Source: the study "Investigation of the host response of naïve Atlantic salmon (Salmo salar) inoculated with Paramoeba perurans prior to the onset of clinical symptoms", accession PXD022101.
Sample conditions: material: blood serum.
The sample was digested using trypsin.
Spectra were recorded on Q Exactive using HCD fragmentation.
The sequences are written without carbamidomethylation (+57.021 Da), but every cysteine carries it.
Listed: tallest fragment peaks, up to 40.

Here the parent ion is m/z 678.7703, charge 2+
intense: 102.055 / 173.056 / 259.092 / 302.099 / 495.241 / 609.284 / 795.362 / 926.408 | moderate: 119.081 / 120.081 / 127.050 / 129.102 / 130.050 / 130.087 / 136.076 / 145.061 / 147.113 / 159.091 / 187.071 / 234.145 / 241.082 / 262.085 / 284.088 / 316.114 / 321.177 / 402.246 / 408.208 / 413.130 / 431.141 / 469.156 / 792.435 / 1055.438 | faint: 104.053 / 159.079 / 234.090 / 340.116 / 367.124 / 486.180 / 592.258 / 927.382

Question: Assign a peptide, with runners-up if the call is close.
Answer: DGEEMWNSSSSK (firm, 99%)

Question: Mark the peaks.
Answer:
y1 +K	147.113
y2 +S	234.145
y3 +S	321.177
y4 +S	408.208
y5 +S	495.241
y6 +N	609.284
y7 +W	795.362
y8 +M	926.408
y9 +E	1055.438
b2 +DG	173.056
b3 +E	302.099
b4 +E	431.141
y1-H2O	129.102
y1-NH3	130.087
y6-NH3	592.258
b3-H2O	284.088
b4-H2O	413.130
a2	145.061
GE internal	187.071
EE-H2O internal	241.082
EE internal	259.092
GEE internal	316.114
immonium E	102.055
immonium M	104.053
immonium W	159.091

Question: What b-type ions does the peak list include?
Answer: b2, b3 and b4.

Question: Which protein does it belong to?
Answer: Mannose-specific lectin (LOC106597230, A0A1S3QW80), residues 103 to 114.

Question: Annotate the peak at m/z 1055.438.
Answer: The peak at m/z 1055.438 is the ion y9, which here means the last 9 residues (EMWNSSSSK), charge 1+.

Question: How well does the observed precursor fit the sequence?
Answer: With a calculated m/z of 678.7723, the error comes to -2.9 ppm.